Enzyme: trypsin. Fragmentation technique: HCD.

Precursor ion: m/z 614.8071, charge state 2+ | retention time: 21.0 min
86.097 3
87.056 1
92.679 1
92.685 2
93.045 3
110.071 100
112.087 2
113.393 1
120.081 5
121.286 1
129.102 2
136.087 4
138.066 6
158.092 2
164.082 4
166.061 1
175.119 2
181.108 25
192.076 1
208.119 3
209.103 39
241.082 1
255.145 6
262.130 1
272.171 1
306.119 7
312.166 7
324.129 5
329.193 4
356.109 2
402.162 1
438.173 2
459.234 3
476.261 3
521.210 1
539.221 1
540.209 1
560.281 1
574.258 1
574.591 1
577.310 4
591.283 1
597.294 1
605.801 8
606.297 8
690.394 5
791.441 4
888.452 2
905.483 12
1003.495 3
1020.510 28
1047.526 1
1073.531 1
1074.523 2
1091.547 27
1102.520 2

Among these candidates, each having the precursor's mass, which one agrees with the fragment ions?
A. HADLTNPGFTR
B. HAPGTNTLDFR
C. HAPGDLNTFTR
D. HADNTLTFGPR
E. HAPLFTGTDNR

Choice D (HADNTLTFGPR). Counting the matched b and y ions gives 7 for A, 4 for B, 5 for C, 14 for D and 4 for E.

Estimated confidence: 99%
Fragment assignments:
* 86.10 = immonium L/I
* 87.06 = immonium N
* 110.07 = immonium H
* 112.09 = immonium R-NH3
* 120.08 = immonium F
* 158.09 = y1-NH3
* 175.12 = y1
* 181.11 = a2
* 209.10 = b2
* 255.15 = y2-NH3
* 272.17 = y2
* 306.12 = b3-H2O
* 312.17 = y3-NH3
* 324.13 = b3
* 329.19 = y3
* 402.16 = internal-ADNT
* 438.17 = b4
* 459.23 = y4-NH3
* 476.26 = y4
* 521.21 = b5-H2O
* 539.22 = b5
* 560.28 = y5-NH3
* 577.31 = y5
* 605.80 = precursor-H2O 2+
* 606.30 = precursor-NH3 2+
* 690.39 = y6
* 791.44 = y7
* 888.45 = y8-NH3
* 905.48 = y8
* 1020.51 = y9
* 1073.53 = y10-H2O
* 1074.52 = y10-NH3
* 1091.55 = y10